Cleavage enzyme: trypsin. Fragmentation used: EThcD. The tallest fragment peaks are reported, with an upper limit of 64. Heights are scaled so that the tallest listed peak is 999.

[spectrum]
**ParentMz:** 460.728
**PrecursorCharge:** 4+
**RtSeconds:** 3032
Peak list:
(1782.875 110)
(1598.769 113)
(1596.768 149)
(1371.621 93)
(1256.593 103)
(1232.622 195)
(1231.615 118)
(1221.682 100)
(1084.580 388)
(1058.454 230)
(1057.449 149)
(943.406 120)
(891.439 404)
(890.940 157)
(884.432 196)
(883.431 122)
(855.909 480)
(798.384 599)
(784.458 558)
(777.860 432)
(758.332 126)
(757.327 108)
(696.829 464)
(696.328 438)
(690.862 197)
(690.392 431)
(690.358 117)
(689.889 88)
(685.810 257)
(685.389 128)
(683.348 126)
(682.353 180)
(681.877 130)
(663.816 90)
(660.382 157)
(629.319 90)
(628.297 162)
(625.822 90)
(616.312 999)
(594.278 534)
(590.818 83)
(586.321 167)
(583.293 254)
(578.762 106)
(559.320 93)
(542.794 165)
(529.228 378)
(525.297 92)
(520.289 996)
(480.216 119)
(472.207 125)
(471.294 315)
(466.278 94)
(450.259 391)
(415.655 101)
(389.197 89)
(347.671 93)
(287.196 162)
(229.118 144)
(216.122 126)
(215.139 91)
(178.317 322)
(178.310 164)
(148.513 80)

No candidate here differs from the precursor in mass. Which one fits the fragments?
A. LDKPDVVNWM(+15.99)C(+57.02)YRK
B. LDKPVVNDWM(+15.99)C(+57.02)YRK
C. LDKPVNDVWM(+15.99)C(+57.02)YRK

A, LDKPDVVNWM(+15.99)C(+57.02)YRK.

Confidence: secure, 99%
Assignments:
  616.312 c10 2+
  798.384 z12 2+
  784.458 c7
  855.909 c13 2+
  696.829 c11 2+ M+1
  696.328 c11 2+
  777.860 c12 2+
  450.259 z3
  1084.580 c9
  529.228 z7 2+
  471.294 c4
  685.810 z10 2+
  1058.454 z7+H
  586.321 c5
  542.794 c9 2+
  287.196 z2
  628.297 z9 2+
  1057.449 z7
  1596.768 z12+H
  229.118 b2
  685.389 c6
  758.332 z5+H
  472.207 z6 2+
  943.406 z6
  480.216 y6 2+
  1231.615 c10
  757.327 z5
  578.762 z8 2+
  1256.593 z9+H
  466.278 y3
  1371.621 z10+H